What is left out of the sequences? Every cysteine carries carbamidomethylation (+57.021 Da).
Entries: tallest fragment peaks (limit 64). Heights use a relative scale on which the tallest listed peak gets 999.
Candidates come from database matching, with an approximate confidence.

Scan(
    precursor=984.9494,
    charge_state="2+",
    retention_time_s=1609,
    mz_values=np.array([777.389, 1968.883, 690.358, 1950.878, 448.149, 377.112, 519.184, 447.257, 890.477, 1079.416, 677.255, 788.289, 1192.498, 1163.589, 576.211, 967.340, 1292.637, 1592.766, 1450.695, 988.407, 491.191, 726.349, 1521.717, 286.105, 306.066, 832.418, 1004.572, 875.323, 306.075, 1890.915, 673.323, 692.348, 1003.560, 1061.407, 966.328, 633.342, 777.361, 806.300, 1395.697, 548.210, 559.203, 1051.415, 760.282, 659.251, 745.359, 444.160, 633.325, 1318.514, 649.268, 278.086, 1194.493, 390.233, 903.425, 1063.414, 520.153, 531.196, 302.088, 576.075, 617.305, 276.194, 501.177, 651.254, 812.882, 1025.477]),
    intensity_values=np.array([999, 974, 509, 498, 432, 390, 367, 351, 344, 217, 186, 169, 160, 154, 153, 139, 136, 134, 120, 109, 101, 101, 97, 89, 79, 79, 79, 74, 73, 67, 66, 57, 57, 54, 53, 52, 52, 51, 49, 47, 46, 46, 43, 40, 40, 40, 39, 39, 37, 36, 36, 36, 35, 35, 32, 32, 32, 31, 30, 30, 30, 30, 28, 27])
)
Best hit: SNNM[+15.9949]ATNGCILLGETTEK, probability 60%
Neutral mass: 1967.884 Da
Fragment assignments:
745.359	y14-NH3++
777.389	y7
788.289	b8-H2O
806.300	b8
890.477	y8
966.328	b9
1003.560	y9
1051.415	a10
1061.407	b10-H2O
1079.416	b10
1163.589	y10
1192.498	b11
1968.883	p

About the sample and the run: The proteins were cleaved with trypsin. What were the spectra measured on? timsTOF Pro.